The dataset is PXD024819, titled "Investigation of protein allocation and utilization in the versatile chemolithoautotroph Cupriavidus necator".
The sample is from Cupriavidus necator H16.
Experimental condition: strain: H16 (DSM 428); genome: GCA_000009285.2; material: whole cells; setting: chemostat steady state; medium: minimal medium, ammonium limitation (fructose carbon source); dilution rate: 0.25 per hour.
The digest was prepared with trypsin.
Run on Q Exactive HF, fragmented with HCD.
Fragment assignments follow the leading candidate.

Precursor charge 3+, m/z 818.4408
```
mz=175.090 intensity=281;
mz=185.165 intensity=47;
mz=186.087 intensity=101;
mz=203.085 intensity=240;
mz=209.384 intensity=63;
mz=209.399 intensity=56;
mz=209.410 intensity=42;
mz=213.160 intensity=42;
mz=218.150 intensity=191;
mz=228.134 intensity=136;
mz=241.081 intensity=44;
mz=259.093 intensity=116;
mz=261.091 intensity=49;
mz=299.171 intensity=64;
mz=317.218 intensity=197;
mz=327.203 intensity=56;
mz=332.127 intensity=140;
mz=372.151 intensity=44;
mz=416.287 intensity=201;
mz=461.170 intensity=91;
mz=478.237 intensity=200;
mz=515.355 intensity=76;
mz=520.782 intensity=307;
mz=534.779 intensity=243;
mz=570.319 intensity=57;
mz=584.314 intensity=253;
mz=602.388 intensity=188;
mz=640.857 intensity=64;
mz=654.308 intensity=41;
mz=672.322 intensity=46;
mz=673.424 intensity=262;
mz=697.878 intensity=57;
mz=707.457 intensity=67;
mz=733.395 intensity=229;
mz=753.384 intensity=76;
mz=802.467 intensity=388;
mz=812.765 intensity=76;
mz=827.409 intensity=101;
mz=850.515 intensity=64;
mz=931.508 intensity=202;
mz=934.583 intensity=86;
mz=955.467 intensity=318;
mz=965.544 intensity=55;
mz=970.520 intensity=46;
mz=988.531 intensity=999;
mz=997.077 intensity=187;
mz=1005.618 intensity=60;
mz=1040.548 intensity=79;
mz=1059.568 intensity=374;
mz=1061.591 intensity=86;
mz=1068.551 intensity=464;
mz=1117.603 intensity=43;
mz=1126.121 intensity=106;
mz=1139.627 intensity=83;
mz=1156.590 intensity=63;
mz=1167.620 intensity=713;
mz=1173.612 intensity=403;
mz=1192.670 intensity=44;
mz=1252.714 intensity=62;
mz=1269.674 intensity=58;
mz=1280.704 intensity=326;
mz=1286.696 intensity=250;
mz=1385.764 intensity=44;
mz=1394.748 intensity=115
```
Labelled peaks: y2 at 218.150, y3 at 317.218, y4 at 416.287, y5 at 515.355, y6 at 602.388, y7 at 673.424, y8 at 802.467, y9 at 931.508, y10 at 988.531, y11 at 1059.568, y12 at 1173.612, y13 at 1286.696, y14 at 1385.764, y19^2 at 997.077, y20^2 at 1061.591, y21^2 at 1126.121, b2 at 203.085, b3 at 332.127, b4 at 461.170, b7 at 827.409, b8 at 955.467, b8^2 at 478.237, b9 at 1068.551, b9^2 at 534.779, b10 at 1167.620, b10^2 at 584.314, b11 at 1280.704, b11^2 at 640.857, b12 at 1394.748, b12^2 at 697.878, b13^2 at 733.395, y10-H2O at 970.520, y12-NH3 at 1156.590, y13-NH3 at 1269.674, y21-NH3^2 at 1117.603, a2 at 175.090, a10 at 1139.627, a11 at 1252.714, p-NH3^3 at 812.765, internal-IV-CO at 185.165, internal-NA at 186.087, internal-IV at 213.160, internal-LN at 228.134, internal-EE-H2O at 241.081, internal-EE at 259.093, internal-ME at 261.091, internal-LNA at 299.171, internal-VLN at 327.203, internal-NAGE at 372.151, internal-PLRQIV at 707.457
ID: AMEEPLRQIVLNAGEEASVVVAK - 99%
Mass error: +0.4 ppm
Cleavages seen: 18 of 22
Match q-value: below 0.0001
Neutral mass: 2452.301 Da
Residues the ladder does not order: A1-M2, P5-R7, A22-K23